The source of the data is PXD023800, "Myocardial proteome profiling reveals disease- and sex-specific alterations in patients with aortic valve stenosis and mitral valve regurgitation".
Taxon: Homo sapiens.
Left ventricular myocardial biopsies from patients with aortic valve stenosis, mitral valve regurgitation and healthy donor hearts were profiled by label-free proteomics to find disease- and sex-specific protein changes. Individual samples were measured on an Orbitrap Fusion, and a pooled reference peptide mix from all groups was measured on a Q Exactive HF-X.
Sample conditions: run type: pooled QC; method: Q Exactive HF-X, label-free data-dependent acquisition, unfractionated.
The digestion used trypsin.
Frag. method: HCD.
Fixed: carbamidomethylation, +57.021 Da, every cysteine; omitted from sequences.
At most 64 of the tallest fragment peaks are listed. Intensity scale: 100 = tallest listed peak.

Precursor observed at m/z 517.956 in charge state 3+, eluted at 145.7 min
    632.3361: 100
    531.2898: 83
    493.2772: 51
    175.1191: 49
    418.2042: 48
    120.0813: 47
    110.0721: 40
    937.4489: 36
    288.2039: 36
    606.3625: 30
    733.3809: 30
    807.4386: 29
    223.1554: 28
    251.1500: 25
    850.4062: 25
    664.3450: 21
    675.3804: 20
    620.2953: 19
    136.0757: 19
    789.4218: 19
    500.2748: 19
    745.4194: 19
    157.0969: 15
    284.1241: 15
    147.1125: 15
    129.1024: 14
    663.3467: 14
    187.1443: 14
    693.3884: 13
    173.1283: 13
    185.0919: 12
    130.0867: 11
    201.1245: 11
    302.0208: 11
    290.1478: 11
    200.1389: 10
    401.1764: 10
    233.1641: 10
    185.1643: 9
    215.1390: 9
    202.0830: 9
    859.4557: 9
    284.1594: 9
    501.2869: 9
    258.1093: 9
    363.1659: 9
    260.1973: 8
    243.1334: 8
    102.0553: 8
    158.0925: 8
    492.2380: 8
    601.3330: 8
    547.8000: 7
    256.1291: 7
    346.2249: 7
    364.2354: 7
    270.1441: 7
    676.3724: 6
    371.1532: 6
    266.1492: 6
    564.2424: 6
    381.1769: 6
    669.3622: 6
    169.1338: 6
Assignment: HILELSNLTIQDR
Chance of being right: 99%
Also possible: nothing close
PTMs: none
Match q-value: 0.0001
Protein: Titin (TTN, Q8WZ42)
Protein positions: 4533-4545
Peak labels: imm. E at 102.0553, imm. H at 110.0721, y1-NH3 at 158.0925, LS-CO internal at 173.1283, y1 at 175.1191, LT-CO internal at 187.1443, LS internal at 201.1245, SN internal at 202.0830, LT internal at 215.1390, a2 at 223.1554, LE internal at 243.1334, b2 at 251.1500, y4++ at 266.1492, y2 at 290.1478, b3-H2O at 346.2249, b3 at 364.2354, y3-NH3 at 401.1764, y3 at 418.2042, b4 at 493.2772, y4 at 531.2898, b5 at 606.3625, y5 at 632.3361, b6-H2O at 675.3804, b6 at 693.3884, y6 at 745.4194, b7-H2O at 789.4218, b7 at 807.4386, y7 at 859.4557